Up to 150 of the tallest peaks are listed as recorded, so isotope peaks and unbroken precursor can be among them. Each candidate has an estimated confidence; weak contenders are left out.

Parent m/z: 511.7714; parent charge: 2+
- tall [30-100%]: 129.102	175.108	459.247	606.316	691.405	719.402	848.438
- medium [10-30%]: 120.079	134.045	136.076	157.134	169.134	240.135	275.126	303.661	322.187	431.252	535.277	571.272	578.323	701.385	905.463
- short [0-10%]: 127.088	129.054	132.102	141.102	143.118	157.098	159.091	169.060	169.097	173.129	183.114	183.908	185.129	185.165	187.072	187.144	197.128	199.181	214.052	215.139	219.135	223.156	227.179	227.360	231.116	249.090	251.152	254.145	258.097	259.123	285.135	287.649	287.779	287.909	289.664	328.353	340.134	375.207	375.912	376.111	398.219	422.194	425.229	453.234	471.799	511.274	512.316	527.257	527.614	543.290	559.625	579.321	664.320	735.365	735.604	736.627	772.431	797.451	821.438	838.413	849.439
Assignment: AIHHFIEGV
ID confidence: firm, 99%
Alternatives: none
Modifications: none | Monoisotopic mass: 1021.5345 Da | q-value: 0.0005 | Protein: Interferon-induced protein with tetratricopeptide repeats 2 (IFIT2, P09913) | Position in protein: 391-399 | Protein's organism: Homo sapiens | Precursor neutral mass: 1021.528 Da | Order not shown by the fragments: A1-I2
Peak annotations:
| m/z | ion |
|---|---|
| 120.08 | F immonium |
| 157.10 | y2-H2O |
| 157.13 | a2 |
| 169.06 | EG-H2O internal |
| 175.11 | y2 |
| 185.13 | b2 |
| 187.07 | EG internal |
| 223.16 | IH-CO internal |
| 251.15 | IH internal |
| 275.13 | HH internal |
| 285.14 | HF internal |
| 303.66 | b5^2 |
| 322.19 | b3 |
| 398.22 | HFI internal |
| 422.19 | HHF internal |
| 431.25 | a4 |
| 453.23 | b8^2 |
| 459.25 | b4 |
| 527.26 | HFIE internal |
| 535.28 | IHHF internal |
| 578.32 | a5 |
| 579.32 | a5 isotope |
| 606.32 | b5 |
| 691.41 | a6 |
| 701.39 | b6-H2O |
| 719.40 | b6 |
| 838.41 | y7 |
| 848.44 | b7 |
| 849.44 | b7 isotope |
| 905.46 | b8 |

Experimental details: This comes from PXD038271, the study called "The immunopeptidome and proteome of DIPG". The specimen is from Homo sapiens. Immunopeptidomics of patient-derived diffuse intrinsic pontine glioma (DIPG) cell lines to find HLA class I-presented peptide targets for immunotherapy. Four HLA-A*02:01-positive cell lines were lysed and HLA complexes captured sequentially, first with the anti-HLA-A2 antibody BB7.2, then with the pan class I antibody W6/32, giving one run per antibody per line. Sample details: strain: SU-DIPG35; material: cultured cells; health: diffuse intrinsic pontine glioma; medium: tumor stem medium; extract: HLA-A2 peptide pull-down (BB7.2); method: Q Exactive Plus, nanoLC-MS/MS DDA. Protease digestion: not performed.